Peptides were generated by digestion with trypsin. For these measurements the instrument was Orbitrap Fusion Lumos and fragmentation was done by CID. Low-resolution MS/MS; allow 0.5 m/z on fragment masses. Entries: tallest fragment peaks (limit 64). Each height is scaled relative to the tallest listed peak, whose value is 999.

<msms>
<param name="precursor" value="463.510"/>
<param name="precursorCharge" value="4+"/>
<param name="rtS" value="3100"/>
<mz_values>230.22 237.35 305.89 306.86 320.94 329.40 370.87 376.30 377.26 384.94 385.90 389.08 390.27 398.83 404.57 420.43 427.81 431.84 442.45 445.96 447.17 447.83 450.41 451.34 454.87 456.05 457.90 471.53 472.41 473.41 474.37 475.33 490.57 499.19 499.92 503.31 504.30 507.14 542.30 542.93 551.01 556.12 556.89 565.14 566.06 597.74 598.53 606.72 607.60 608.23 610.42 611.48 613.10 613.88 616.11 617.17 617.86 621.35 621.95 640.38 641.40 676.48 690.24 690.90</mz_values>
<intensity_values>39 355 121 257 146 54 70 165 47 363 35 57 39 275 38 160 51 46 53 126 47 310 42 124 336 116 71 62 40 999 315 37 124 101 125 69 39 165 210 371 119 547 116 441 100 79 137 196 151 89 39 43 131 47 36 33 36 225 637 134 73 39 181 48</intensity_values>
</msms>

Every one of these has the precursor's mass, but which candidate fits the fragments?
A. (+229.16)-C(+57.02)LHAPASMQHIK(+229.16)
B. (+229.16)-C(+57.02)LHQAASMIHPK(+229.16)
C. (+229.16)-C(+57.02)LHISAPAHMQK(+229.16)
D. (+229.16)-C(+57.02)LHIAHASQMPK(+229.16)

Answer: B

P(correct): 99%
Peak identities: 237.35 (y(2)²⁺); 305.89 (y(3)²⁺); 320.94 (b(3)²⁺); 376.30 (y(1)); 377.26 (y(1)+i); 384.94 (b(4)²⁺); 420.43 (b(5)²⁺); 471.53 (y(6)²⁺); 473.41 (y(2)); 474.37 (y(2)+i); 499.19 (b(7)²⁺); 503.31 (b(2)); 507.14 (y(7)²⁺); 542.30 (y(8)²⁺); 565.14 (b(8)²⁺); 606.72 (y(9)²⁺); 610.42 (y(3)); 621.35 (b(9)²⁺); 640.38 (b(3)); 641.40 (b(3)+i); 690.24 (b(10)²⁺)